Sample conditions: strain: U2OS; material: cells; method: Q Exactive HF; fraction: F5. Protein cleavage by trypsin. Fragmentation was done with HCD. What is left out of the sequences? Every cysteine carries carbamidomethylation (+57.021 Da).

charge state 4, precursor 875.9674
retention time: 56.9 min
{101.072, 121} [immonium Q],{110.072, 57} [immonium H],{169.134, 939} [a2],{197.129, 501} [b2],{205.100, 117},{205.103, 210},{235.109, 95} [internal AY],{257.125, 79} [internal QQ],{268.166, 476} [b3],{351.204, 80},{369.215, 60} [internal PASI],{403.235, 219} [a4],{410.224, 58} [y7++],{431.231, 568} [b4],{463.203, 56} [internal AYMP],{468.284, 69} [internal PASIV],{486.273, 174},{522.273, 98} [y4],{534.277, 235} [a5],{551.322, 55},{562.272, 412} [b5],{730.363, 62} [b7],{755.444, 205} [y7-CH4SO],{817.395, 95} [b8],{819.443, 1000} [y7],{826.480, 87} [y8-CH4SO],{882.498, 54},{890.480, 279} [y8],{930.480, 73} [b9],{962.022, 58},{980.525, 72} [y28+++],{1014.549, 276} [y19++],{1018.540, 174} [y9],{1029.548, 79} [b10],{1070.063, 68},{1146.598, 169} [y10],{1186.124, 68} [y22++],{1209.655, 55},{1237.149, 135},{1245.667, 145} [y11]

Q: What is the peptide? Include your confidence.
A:
- PVAYMPASIVTSQQPAGHAIHVVQQAPTVTM[Oxidation]VR (confidence 99%)